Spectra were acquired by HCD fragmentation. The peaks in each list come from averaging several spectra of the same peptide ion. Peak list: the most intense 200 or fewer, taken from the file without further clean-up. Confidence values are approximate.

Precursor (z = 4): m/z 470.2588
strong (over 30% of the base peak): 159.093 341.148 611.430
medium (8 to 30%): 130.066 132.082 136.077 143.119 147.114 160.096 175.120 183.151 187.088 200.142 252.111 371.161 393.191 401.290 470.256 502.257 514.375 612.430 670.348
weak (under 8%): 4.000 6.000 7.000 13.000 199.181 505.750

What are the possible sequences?
HNHLPAPGADAWPILIR (99%)

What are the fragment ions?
[(175.120, "y1"), (401.290, "y3"), (514.375, "y4"), (611.430, "y5"), (252.111, "b2"), (502.257, "b4"), (670.348, "b6"), (505.750, "b10 2+"), (371.161, "b3-H2O"), (470.256, "prec 4+"), (341.148, "internal PGAD"), (159.093, "W immonium"), (160.096, "W immonium M+1"), (612.430, "y5 M+1")]